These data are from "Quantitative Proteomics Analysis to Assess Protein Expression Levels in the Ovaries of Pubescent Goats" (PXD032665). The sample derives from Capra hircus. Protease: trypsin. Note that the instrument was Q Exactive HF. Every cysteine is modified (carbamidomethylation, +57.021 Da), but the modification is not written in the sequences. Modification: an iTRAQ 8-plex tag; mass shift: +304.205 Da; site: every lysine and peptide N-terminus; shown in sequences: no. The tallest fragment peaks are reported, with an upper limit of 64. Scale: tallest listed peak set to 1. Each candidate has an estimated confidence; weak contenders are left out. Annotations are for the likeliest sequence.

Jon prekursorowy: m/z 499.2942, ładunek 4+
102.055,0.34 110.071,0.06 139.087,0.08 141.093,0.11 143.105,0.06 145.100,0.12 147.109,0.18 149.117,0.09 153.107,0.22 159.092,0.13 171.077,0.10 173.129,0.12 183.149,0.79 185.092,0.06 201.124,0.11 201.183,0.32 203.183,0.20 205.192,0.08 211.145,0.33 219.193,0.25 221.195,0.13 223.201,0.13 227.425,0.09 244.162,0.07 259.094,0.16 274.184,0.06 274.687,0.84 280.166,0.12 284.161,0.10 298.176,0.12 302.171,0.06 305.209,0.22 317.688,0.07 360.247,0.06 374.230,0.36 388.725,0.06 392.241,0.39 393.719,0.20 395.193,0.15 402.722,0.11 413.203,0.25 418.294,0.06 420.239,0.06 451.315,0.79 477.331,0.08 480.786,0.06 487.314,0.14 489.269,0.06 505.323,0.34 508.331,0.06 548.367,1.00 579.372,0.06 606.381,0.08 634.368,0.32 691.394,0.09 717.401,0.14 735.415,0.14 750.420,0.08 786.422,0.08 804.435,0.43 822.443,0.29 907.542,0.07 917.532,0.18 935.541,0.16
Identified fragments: 451.32: y1 +K | 548.37: y2 +P | 274.69: y2^2 | 750.42: y4 +SD | 480.79: y6^2 +PL | 392.24: b1 +S | 505.32: b2 +L | 634.37: b3 +E | 735.42: b4 +T | 822.44: b5 +S | 487.31: b2-H2O | 717.40: b4-H2O | 804.44: b5-H2O | 477.33: a2 | 173.13: SL-CO internal | 183.15: PL-CO internal | 201.12: SL internal | 211.15: PL internal | 298.18: PLS internal | 302.17: TSL internal | 413.20: PLSD internal | 102.06: E immonium | 305.21: whole tag
Match: SLETSLVPLSDPK (0.99)
Theoretical neutral mass: 1993.1557 Da
Intensity explained: 60%
Bond coverage: 9 of 12
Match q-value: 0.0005
From protein: Galactokinase (GALK1, A0A8C2RBT0)
Position in protein: 244-256
Taxon: Capra hircus
Precursor neutral mass: 1993.148 Da
Residues whose order the peaks leave open: L6-V7, P8-L9, S10-D11